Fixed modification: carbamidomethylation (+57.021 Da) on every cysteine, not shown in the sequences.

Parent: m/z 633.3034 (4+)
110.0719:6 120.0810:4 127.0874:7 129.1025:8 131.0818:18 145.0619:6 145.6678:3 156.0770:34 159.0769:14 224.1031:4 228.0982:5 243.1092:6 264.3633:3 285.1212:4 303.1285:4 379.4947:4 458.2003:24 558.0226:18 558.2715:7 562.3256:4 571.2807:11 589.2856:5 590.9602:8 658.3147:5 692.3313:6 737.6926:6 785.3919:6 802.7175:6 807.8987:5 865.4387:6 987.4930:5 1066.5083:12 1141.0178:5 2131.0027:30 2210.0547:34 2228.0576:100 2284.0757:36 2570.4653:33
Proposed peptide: ASSGPGTNEDLEQRQFNKLGSASH (0.90)
Modified residues: none; Monoisotopic mass: 2529.1844 Da; Mass error: +0.0 ppm; Share of listed intensity explained: 62%; Cleavages seen: 9 of 23; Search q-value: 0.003; Source protein: Gastrin (Gast, P48757); Protein positions: 32-55; Observed mass: 2529.184 Da
Labelled peaks:
ion	m/z
immonium H	110.0719
immonium F	120.0810
a2	131.0818
internal SG	145.0619
y1	156.0770
b2	159.0769
b3-H2O	228.0982
y2	243.1092
b4-H2O	285.1212
b4	303.1285
y5	458.2003
y6	571.2807
y17^3	658.3147
y15^2	865.4387
y19	2131.0027
y20-H2O	2210.0547
y20	2228.0576

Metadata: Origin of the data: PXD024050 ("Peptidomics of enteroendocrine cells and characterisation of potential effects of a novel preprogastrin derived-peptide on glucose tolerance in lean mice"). Sample species: Mus musculus. The peptides went into the measurement without being digested by a protease. Instrument = Q Exactive.